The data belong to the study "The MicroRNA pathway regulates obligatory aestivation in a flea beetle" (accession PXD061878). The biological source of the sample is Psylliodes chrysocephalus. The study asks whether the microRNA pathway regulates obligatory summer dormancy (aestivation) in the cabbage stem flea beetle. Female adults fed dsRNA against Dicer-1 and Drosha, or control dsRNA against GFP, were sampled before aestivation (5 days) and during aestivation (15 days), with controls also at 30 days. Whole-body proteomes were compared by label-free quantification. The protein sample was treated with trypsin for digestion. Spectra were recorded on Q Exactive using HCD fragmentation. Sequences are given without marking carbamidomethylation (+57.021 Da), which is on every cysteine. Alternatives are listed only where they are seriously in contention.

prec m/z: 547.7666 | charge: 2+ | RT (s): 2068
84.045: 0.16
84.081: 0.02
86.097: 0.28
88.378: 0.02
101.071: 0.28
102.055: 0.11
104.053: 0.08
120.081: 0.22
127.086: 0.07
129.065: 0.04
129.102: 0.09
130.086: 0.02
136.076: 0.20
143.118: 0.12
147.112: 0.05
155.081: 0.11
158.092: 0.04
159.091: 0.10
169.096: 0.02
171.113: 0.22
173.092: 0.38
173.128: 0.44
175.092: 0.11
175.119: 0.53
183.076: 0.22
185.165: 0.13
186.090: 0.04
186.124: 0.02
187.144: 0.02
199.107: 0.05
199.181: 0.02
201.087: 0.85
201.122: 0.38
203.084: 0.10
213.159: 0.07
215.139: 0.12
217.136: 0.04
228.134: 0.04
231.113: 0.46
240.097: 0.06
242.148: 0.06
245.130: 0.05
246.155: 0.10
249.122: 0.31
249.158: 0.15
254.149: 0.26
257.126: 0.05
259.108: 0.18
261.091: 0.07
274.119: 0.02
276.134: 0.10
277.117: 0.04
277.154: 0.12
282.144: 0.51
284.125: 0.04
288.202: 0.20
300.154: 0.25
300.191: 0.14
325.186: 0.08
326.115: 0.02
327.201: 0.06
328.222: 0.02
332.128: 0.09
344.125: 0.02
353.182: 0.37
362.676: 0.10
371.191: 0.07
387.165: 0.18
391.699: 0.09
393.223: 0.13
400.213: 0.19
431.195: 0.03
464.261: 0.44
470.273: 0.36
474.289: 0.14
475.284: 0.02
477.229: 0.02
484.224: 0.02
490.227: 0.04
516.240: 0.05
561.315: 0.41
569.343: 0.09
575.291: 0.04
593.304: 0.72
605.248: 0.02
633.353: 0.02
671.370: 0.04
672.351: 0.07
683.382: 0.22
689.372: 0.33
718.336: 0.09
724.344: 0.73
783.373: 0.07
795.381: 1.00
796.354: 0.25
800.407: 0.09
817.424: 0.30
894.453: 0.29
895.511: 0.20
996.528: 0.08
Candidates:
1) EAVAMEAFAR, 0.99
Molecular formula: C47H75N13O15S
Calculated mass: 1093.5226 Da
Explained intensity: 49%
Bond coverage: 8 of 9
From protein: T-complex protein 1 subunit beta (PSYICH_LOCUS1455, A0A9P0G3Q7)
Protein positions: 431-440
Precursor neutral mass: 1093.519 Da
Order not fixed by the main ion series: E1-A2
Interpreted peaks: Imm-E-H2O at 84.045 | a1 at 102.055 | Imm-M at 104.053 | Imm-F at 120.081 | int AV-CO at 143.118 | y1-NH3 at 158.092 | int AV at 171.113 | a2 at 173.092 | y1 at 175.119 | b2-H2O at 183.076 | b2 at 201.087 | int AM at 203.084 | int AVA at 242.148 | y2 at 246.155 | int ME at 261.091 | b3-H2O at 282.144 | b3 at 300.154 | int AME at 332.128 | b4-H2O at 353.182 | y6 2+ at 362.676 | b4 at 371.191 | y3 at 393.223 | int VAME at 431.195 | y4 at 464.261 | b5-H2O at 484.224 | y5-H2O at 575.291 | y5 at 593.304 | y6 at 724.344 | y7 at 795.381 | y8 at 894.453
Likely interfering peptide: TVVLNVPPTR, 2+, precursor 548.33. Ions: b2 at 201.122 | b3 at 300.191 | y4 at 470.273 | y5 at 569.343 | y6 at 683.382